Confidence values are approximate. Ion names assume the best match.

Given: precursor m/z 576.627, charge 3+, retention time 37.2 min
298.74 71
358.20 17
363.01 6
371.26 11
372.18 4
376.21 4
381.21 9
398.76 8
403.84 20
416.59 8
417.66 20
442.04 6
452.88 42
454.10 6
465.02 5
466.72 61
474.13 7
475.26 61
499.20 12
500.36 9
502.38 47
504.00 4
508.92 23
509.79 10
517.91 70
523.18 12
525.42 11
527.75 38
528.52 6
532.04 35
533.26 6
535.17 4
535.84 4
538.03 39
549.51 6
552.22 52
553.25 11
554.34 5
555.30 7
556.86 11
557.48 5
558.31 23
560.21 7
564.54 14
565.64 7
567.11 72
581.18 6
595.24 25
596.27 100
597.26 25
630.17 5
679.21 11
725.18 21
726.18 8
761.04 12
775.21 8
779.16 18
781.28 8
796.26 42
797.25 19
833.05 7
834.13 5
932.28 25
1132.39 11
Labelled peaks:
m/z 442.04: y4
m/z 499.20: y5
m/z 596.27: y6
m/z 298.74: y6++
m/z 725.18: y7
m/z 363.01: y7++
m/z 796.26: y8
m/z 398.76: y8++
m/z 525.42: y11++
m/z 358.20: b1
m/z 932.28: b7
m/z 466.72: b7++
m/z 502.38: b8++
m/z 1132.39: b9
m/z 567.11: b9++
m/z 560.21: y12-H3PO4++
m/z 581.18: b4-H3PO4
m/z 417.66: b7-H3PO4++
m/z 517.91: b9-H3PO4++
m/z 595.24: b11-H3PO4++
m/z 630.17: b12-H3PO4++
m/z 679.21: b4 or b12++
m/z 597.26: y6 13C
m/z 726.18: y7 13C
m/z 797.25: y8 13C
Plausible peptides:
  [TMT6plex]-QPGS[Phospho]PGVAEPGAPVR [very strong, 99%]
Modified residues: a TMT 6/10/11-plex tag on the N-terminus and phosphorylation on S4; Calculated monoisotopic mass: 1726.8606 Da; Share of listed intensity explained: 55%; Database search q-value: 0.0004; Taxon: Mus musculus; Observed mass: 1726.859 Da; Residues whose order the peaks leave open: P2-S4, P5-V7, A12-R15

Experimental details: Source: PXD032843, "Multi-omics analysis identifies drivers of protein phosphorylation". The sample under study is from Mus musculus. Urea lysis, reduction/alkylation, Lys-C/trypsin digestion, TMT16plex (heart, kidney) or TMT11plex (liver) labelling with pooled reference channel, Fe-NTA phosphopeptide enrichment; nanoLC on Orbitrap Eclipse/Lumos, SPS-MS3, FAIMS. Sample conditions: strain: Collaborative Cross strains (mixed in multiplex); material: liver; treatment: fasted 6 hours; extract: Fe-NTA phosphopeptide enrichment; multiplexed samples: male and female mice of 58 Collaborative Cross strains plus pooled reference. Protein digestion was performed with trypsin. Fragmentation was done with CID. Low-resolution MS/MS; allow 0.5 m/z on fragment masses.